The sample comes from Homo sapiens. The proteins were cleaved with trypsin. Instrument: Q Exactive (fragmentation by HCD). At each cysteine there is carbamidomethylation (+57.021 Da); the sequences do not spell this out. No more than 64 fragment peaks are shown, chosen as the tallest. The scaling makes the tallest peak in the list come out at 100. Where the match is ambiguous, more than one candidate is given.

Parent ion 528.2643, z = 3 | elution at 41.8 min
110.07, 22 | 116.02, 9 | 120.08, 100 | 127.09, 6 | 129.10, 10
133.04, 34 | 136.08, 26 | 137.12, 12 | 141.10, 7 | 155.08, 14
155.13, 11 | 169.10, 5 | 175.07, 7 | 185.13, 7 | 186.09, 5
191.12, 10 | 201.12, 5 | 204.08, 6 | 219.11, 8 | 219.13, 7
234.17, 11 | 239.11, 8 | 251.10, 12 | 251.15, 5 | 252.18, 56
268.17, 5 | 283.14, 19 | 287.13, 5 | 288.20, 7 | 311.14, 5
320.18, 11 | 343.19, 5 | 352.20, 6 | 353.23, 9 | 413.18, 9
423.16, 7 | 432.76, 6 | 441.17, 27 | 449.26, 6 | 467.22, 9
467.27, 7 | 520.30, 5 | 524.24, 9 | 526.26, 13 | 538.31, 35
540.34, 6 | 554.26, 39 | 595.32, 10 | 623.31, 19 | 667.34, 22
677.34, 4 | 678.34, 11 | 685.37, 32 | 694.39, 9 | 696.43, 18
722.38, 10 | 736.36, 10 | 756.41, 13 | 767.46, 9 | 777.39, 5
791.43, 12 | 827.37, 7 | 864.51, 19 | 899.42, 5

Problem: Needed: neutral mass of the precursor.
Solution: 1581.771 Da, where the mass equals 3 times (m/z − 1.00728).

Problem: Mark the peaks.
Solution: immonium H = 110.07, immonium F = 120.08, immonium C(cam) = 133.04, y1-H2O = 137.12, y1 = 155.13, a2 = 175.07, internal-AN = 186.09, internal-AF-CO = 191.12, internal-AF = 219.11, y2-H2O = 234.17, internal-TH = 239.11, internal-HL = 251.15, y2 = 252.18, internal-ANT = 287.13, y6^2 = 343.19, internal-THL = 352.20, y3 = 353.23, a4 = 413.18, b4-H2O = 423.16, b4 = 441.17, y4-H2O = 449.26, y4 = 467.27, y5-H2O = 520.30, a5 = 526.26, y5 = 538.31, b5 = 554.26, b6 = 667.34, y6 = 685.37, y7 = 756.41, b7 = 827.37, y8-NH3 = 899.42

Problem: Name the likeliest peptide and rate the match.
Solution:
1. DSTHLICAFANTPK(+8.01), confident, 99%

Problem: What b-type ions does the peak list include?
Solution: b4, b5, b6 and b7.

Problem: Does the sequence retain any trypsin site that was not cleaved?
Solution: No, none.

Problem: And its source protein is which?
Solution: DNA repair protein XRCC1 (XRCC1, P18887), residues 356 to 369.

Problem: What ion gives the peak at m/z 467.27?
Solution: m/z: 467.27 | Ion: y4 | Description: the last 4 residues (NTPK), charge 1+